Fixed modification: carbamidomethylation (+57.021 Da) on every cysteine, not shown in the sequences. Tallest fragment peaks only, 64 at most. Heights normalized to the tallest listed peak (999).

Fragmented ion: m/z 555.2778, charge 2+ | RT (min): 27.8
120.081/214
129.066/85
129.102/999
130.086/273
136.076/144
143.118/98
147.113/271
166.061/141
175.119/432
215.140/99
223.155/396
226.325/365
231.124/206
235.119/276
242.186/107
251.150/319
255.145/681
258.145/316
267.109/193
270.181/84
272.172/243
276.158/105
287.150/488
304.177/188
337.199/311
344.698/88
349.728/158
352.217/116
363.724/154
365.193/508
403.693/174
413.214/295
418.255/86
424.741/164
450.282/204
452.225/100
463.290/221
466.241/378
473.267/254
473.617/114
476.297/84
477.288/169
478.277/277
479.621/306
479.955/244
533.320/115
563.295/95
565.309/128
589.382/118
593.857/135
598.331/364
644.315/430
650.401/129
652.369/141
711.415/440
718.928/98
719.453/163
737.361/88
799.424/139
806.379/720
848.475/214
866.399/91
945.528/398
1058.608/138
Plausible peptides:
  FRPQDYQR (high, 90%)
Formula: C49H72N16O14
Error: -0.3 ppm
Matched intensity: 21%
Bonds covered: 3 of 7
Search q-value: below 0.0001
Residues whose order the peaks leave open: F1-R2, P3-D5, Y6-Q7
Labelled peaks: 175.119 = y_1 +R; 466.241 = y_3 +YQ; 806.379 = y_6 +PQD; 403.693 = y_6^2; 304.177 = b_2 +FR; 644.315 = b_5 +PQD; 287.150 = b_2-17; 120.081 = imm F; 136.076 = imm Y
Likely co-fragmented peptide: AGVHIKLPHLGKHEK (3+), giving 129.066 = b_2; 147.113 = y_1; 276.158 = y_2; 365.193 = b_4; 413.214 = y_3; 478.277 = b_5; 598.331 = y_5; 711.415 = y_6; 719.453 = b_7; 848.475 = y_7; 945.528 = y_8; 1058.608 = y_9

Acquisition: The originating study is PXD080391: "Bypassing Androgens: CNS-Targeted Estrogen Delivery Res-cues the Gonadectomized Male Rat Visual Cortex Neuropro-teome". The material is from Rattus norvegicus. Conditions of this sample: strain: Brown Norway; material: visual cortex; treatment: orchiectomy. Proteins were cut into peptides with trypsin. The instrument in this experiment was Orbitrap Exploris 480.